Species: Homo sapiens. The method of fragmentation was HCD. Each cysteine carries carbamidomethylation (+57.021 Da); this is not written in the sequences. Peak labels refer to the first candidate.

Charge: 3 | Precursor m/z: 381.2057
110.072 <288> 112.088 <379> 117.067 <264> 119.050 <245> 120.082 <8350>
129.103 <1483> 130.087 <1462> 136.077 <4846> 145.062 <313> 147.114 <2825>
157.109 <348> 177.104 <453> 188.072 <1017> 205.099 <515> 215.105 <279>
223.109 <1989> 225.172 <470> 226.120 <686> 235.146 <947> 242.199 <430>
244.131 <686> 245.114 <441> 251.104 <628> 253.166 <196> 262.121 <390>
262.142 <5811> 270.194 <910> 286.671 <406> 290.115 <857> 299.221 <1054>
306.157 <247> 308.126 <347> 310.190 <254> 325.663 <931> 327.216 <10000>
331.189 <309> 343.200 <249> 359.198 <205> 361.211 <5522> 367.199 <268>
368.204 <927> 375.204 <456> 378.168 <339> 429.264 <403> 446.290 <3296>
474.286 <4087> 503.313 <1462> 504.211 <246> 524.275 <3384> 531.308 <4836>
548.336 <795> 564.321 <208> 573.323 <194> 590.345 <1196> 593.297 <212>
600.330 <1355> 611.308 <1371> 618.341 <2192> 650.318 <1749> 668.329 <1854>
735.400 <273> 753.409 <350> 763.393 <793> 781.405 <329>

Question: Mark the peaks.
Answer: 147.114 [y1], 262.142 [y2], 361.211 [y3], 524.275 [y4], 611.308 [y5], 306.157 [y5(2+)], 668.329 [y6], 270.194 [b2], 327.216 [b3], 474.286 [b4], 531.308 [b5], 618.341 [b6], 781.405 [b7], 129.103 [y1-18], 130.087 [y1-17], 244.131 [y2-18], 245.114 [y2-17], 343.200 [y3-18], 593.297 [y5-18], 650.318 [y6-18], 325.663 [y6-18(2+)], 253.166 [b2-17], 310.190 [b3-17], 600.330 [b6-18], 763.393 [b7-18], 242.199 [a2], 299.221 [a3], 446.290 [a4], 503.313 [a5], 590.345 [a6], 753.409 [a7], 375.204 [precursor-18(3+)], 117.067 [internal GS-28], 145.062 [internal GS], 177.104 [internal GF-28], 205.099 [internal GF], 215.105 [internal VD], 223.109 [internal SY-28], 251.104 [internal SY], 262.121 [internal GFG], 290.115 [internal GSY-18], 308.126 [internal GSY], 378.168 [internal YVD], 112.088 [immonium R-17], 120.082 [immonium F], 136.077 [immonium Y]

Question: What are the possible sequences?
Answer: RLGFGSYVDK
How sure: very high
Other candidates: none